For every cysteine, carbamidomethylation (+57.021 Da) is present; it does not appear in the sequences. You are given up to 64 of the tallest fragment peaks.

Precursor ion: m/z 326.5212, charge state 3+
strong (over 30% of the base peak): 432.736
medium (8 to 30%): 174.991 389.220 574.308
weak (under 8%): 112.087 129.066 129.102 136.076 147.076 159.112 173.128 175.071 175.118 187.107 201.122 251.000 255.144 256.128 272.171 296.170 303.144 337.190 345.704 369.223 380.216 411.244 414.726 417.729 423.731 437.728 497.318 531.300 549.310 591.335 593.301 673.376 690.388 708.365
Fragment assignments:
imm R-NH3: 112.087
imm Y: 136.076
int SS-CO: 147.076
int SV-CO: 159.112
a2: 173.128
int SS: 175.071
y1: 175.118
int SV: 187.107
b2: 201.122
y2-NH3: 255.144
y2: 272.171
y4²⁺: 296.170
y5-NH3²⁺: 337.190
y5²⁺: 345.704
y6-H2O²⁺: 380.216
y6²⁺: 389.220
y3-NH3: 411.244
y7-H2O²⁺: 423.731
y7²⁺: 432.736
y4-NH3: 574.308
y4: 591.335
y5-NH3: 673.376
Proposed sequence: LSSVYRPR (confidence 99%)
Mods: none | Molecular formula: C43H72N14O12 | Mass error: -3.7 ppm | Organism: Homo sapiens | Residues the ladder does not order: Y5-R6

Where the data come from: Taxon: Homo sapiens. The data were collected using HCD fragmentation.